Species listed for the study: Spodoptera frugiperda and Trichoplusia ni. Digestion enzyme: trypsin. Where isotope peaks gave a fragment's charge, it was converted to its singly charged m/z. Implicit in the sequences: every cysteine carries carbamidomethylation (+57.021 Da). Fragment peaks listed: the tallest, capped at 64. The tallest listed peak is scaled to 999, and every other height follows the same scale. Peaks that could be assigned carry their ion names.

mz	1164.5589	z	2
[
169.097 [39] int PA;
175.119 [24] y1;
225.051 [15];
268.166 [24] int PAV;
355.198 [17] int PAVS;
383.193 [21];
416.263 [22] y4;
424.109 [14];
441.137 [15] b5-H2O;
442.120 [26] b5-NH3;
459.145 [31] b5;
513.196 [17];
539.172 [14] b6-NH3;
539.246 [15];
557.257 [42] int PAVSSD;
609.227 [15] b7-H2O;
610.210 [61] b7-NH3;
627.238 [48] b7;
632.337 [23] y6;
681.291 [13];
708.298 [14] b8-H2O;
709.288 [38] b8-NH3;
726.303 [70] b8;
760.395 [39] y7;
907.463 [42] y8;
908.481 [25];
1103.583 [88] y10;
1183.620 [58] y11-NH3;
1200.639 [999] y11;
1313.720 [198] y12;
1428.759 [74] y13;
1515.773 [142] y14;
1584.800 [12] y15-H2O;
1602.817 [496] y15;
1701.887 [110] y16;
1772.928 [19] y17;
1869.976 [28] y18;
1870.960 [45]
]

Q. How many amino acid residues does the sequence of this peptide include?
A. Its length is 23 residues.

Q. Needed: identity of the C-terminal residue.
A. R (arginine).

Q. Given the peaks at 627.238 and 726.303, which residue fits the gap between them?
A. The observed gap, 99.065, agrees with the residue mass of valine (V), 99.068.

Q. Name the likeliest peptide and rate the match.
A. DGDGNPAVSSDLPPVFQSEAAVR
Chance of being right: 0.99

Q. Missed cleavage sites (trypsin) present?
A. Count: 0.

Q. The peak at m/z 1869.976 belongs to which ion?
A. It is y18 at m/z 1869.976: the last 18 residues (PAVSSDLPPVFQSEAAVR), charge 1+.

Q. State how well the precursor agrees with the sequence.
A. The deviation from the calculated m/z of 1164.5588 is +0.1 ppm.

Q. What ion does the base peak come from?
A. The signal at m/z 1200.639 corresponds to y11, namely the last 11 residues (PPVFQSEAAVR), charge 1+.